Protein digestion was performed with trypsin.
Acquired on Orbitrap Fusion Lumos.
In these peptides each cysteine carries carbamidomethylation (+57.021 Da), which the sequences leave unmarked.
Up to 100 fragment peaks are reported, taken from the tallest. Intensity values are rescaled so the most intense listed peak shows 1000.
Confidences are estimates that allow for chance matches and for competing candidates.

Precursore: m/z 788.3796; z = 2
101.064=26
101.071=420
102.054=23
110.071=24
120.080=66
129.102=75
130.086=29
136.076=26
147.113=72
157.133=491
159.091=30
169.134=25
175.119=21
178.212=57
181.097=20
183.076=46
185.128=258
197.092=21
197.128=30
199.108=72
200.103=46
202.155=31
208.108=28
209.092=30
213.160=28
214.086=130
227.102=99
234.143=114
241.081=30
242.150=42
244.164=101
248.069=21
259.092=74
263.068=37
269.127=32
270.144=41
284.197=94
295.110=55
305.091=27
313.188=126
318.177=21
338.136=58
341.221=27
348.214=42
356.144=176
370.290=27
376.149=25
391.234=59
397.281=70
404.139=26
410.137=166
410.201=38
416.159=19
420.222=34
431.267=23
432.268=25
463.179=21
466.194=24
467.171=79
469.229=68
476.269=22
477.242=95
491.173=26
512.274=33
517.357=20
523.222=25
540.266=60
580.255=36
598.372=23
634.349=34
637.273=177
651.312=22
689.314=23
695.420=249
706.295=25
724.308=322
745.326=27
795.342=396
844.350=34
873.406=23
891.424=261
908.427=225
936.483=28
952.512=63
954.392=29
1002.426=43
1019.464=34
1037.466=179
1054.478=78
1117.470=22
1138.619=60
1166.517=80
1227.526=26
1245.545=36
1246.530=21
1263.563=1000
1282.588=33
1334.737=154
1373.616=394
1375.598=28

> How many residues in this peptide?
14 amino acid residues.

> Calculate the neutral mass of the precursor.
That works out to 1574.745 Da: (m/z − 1.00728) × 2.

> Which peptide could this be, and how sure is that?
AIQPEELASCGWSK
Probability: 99%
Alternatives: none found

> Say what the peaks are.
101.071 -> imm. Q, 102.054 -> imm. E, 129.102 -> y1-H2O+, 130.086 -> y1-NH3+, 147.113 -> y1+, 157.133 -> a2+, 159.091 -> imm. W, 185.128 -> b2+, 199.108 -> internal PE-CO, 209.092 -> internal PE-H2O, 227.102 -> internal PE, 234.143 -> y2+, 241.081 -> internal EE-H2O, 242.150 -> internal IQ, 248.069 -> internal SC, 259.092 -> internal EE, 305.091 -> internal SCG, 313.188 -> b3+, 338.136 -> internal PEE-H2O, 356.144 -> internal PEE, 404.139 -> internal CGW, 420.222 -> y3+, 469.229 -> internal PEEL, 477.242 -> y4+, 491.173 -> internal SCGW, 540.266 -> internal PEELA, 637.273 -> y5+, 706.295 -> y6-H2O+, 724.308 -> y6+, 795.342 -> y7+, 908.427 -> y8+, 1019.464 -> y9-H2O+, 1037.466 -> y9+, 1166.517 -> y10+, 1245.545 -> y11-H2O+, 1246.530 -> y11-NH3+, 1263.563 -> y11+, 1373.616 -> y12-H2O+

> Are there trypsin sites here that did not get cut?
None present.

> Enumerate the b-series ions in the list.
b2 and b3.